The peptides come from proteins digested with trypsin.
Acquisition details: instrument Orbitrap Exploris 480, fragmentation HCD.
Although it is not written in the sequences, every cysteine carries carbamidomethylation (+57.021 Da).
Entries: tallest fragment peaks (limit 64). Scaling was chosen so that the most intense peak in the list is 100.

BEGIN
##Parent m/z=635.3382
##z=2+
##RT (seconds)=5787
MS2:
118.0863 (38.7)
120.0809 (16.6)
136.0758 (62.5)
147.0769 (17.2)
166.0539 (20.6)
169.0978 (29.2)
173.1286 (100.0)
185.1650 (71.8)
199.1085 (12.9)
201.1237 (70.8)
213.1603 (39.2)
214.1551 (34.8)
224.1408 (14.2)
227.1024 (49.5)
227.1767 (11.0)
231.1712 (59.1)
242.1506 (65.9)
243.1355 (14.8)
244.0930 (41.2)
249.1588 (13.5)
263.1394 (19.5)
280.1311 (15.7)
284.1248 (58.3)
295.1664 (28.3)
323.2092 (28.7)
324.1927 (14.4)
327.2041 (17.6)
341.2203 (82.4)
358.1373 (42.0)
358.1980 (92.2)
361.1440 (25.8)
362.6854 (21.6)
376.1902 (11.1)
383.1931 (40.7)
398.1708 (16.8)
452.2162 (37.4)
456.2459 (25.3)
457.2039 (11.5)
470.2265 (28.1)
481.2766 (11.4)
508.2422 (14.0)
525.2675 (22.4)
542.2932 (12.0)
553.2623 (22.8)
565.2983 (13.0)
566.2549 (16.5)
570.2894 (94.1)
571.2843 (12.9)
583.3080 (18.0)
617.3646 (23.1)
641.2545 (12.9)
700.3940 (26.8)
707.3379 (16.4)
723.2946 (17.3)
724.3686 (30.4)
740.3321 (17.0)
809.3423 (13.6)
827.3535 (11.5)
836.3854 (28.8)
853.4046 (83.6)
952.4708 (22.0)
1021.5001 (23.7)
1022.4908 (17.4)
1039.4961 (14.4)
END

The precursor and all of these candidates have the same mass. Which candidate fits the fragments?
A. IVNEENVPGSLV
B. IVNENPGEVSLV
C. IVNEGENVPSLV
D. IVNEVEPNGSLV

Result: B, IVNENPGEVSLV. Series b and y, matched ions: 7 for A, 11 for B, 7 for C and 7 for D.

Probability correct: 99%
Explained peaks: y1 118.0863, y2 231.1712, y7 700.3940, b2 213.1603, b3 327.2041, b4 456.2459, b5 570.2894, b7 724.3686, b8 853.4046, b9 952.4708, b10 1039.4961, b5-NH3 553.2623, b7-NH3 707.3379, b8-NH3 836.3854, b10-H2O 1021.5001, b10-NH3 1022.4908, a2 185.1650, a5 542.2932, PGE internal 284.1248, NEN internal 358.1373, PGEV internal 383.1931, ENPG internal 398.1708, VNEN internal 457.2039, PGEVS internal 470.2265, PGEVSL internal 583.3080